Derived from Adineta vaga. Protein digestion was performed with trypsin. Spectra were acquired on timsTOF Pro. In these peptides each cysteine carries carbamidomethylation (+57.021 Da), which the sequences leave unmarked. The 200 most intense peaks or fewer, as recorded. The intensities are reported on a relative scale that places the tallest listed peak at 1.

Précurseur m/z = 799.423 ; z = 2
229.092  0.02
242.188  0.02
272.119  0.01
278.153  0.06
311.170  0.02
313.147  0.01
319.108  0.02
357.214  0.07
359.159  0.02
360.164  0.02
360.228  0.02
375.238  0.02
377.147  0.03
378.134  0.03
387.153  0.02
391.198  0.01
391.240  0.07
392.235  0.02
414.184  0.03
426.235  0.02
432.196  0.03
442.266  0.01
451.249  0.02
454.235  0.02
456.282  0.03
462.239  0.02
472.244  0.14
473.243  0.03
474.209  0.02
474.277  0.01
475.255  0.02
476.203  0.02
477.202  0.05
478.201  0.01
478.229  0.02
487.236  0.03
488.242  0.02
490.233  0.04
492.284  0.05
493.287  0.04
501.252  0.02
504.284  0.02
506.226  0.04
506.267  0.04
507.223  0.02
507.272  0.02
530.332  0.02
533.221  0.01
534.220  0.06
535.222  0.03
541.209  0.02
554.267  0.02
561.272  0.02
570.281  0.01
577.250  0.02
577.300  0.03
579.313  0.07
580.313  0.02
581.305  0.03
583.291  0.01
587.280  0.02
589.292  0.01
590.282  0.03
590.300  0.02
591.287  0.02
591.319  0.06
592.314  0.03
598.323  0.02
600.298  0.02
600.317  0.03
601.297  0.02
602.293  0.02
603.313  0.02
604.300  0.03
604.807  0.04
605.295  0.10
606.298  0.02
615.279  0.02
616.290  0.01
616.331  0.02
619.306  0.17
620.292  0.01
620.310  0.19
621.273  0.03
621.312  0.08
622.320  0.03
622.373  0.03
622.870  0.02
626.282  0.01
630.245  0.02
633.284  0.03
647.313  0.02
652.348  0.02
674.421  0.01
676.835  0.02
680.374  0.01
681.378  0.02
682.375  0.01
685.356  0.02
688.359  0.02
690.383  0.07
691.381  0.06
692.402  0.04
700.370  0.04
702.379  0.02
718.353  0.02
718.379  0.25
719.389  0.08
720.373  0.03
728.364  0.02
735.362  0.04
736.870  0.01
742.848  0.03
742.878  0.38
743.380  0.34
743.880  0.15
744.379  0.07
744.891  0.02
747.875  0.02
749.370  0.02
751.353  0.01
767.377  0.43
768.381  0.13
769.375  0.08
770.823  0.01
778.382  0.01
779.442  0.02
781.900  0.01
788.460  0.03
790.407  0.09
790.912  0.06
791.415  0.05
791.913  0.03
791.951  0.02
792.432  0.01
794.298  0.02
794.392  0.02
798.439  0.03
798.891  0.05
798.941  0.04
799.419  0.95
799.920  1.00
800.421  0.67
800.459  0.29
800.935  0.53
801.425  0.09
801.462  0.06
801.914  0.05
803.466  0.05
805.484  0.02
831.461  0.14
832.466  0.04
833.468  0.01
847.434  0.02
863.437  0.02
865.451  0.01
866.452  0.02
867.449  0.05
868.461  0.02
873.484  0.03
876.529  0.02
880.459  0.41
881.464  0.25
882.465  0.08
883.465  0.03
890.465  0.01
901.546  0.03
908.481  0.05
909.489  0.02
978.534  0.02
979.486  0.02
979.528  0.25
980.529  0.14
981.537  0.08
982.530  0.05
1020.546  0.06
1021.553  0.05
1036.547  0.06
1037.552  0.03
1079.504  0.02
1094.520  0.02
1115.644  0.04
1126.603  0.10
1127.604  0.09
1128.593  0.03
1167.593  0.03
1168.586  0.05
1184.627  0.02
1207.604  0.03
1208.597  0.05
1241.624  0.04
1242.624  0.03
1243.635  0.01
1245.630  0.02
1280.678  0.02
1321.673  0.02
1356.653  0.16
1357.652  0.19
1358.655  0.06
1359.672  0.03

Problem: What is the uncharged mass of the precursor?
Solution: The expression (m/z − 1.00728) × 2 evaluates to 1596.831 Da.

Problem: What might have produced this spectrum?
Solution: IKDDFVLFNDLMK (very strong, 99%)

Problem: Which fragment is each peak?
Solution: prec^2+ isotope (799.920) | prec^2+ (799.419) | prec^2+ 2nd isotope (800.421) | y6 (767.377) | y7 (880.459) | y12^2+ (742.878) | y12^2+ isotope (743.380) | b6 (718.379) | y7 isotope (881.464) | y8 (979.528) | y11 isotope (1357.652) | y5 (620.310) | b5 (619.306) | y11 (1356.653) | y12^2+ 2nd isotope (743.880) | b4 (472.244) | y8 isotope (980.529) | b7 (831.461) | y6 isotope (768.381) | y9 (1126.603) | prec-H2O^2+ (790.407) | y9 isotope (1127.604) | b6 isotope (719.389) | y7 2nd isotope (882.465) | y8 2nd isotope (981.537) | y5 isotope (621.312) | a6 (690.383) | y3 (391.240) | y12^2+ 3rd isotope (744.379) | b3 (357.214) | a6 isotope (691.381) | y11 2nd isotope (1358.655) | y2 (278.153) | prec-H2O^2+ isotope (790.912) | a5 (591.319) | internal-DDFV (477.202) | prec-H2O^2+ 2nd isotope (791.415) | a7 (803.466) | y4 (506.267) | b7 isotope (832.466) | y10 (1241.624) | internal-KDDF (506.226) | b10^2+ isotope (604.807) | b6-H2O (700.370) | internal-LFND (490.233) | b4 isotope (473.243) | b10^2+ (604.300) | y7 3rd isotope (883.465) | y5 2nd isotope (622.320) | internal-FND (377.147) | y10 isotope (1242.624) | b10 (1207.604) | prec-H2O^2+ 3rd isotope (791.913) | b4-H2O (454.235) | b5-H2O (601.297) | internal-KDD (359.159) | y6-H2O (749.370) | b8 (978.534) | y7-NH3 (863.437) | b5-NH3 (602.293) | b2 (242.188) | y4 isotope (507.272) | internal-DFVL (475.255) | internal-FVL (360.228) | b7 2nd isotope (833.468) | y10 2nd isotope (1243.635)
Further peaks fit a co-eluting peptide: GCTLMCAILSPTFK/2 at m/z 799.89, with b3 (319.108) | b4 (432.196) | y4 (492.284) | y5 (579.313) | y6 (692.402) | b7 (794.298) | y7 (805.484) | y9 (1036.547) | y10 (1167.593) | y11 (1280.678)